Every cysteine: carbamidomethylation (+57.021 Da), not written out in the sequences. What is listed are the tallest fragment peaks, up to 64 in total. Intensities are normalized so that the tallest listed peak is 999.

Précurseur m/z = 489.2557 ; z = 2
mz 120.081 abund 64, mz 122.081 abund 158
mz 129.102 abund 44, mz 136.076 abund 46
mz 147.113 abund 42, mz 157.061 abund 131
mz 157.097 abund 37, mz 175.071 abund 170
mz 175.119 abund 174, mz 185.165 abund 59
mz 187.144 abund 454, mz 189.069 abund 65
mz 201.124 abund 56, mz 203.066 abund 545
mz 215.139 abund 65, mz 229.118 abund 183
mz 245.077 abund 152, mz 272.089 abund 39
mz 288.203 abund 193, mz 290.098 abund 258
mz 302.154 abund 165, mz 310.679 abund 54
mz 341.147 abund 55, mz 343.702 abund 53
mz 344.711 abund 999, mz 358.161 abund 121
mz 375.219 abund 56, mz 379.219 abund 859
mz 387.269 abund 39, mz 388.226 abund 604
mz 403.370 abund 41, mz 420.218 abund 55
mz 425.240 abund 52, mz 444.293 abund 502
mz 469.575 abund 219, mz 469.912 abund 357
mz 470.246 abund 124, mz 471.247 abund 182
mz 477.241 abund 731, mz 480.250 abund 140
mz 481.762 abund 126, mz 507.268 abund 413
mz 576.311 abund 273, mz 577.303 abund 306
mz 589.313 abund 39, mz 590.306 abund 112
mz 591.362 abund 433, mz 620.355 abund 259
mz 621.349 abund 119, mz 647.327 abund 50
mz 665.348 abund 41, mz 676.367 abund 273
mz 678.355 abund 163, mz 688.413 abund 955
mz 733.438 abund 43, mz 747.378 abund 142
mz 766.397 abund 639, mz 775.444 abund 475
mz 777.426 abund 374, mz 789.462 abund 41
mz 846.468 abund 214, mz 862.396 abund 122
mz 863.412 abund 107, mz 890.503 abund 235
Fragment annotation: {"175.119": "y1 +R", "288.203": "y2 +I", "387.269": "y3 +V", "444.293": "y4 +G", "591.362": "y5 +F", "688.413": "y6 +P", "344.711": "y6++", "775.444": "y7 +S", "388.226": "y7++", "203.066": "b2 +SD", "290.098": "b3 +S", "379.219": "y7-H2O++", "272.089": "b3-H2O", "175.071": "a2", "480.250": "precursor-H2O++", "129.102": "int. GV-CO", "157.097": "int. GV", "120.081": "imm. F"}
Interpretation: SDSPFGVIR
How sure: near certain, 99%
Calculated monoisotopic mass: 976.4978 Da; Mass error: -1.0 ppm; Bond coverage: 7 of 8; Source protein: Adhesion G-protein coupled receptor V1 (ADGRV1, Q8WXG9); Taxon: Homo sapiens

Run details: The sample was sourced from Homo sapiens. Digestion enzyme: trypsin. The fragments were produced by HCD.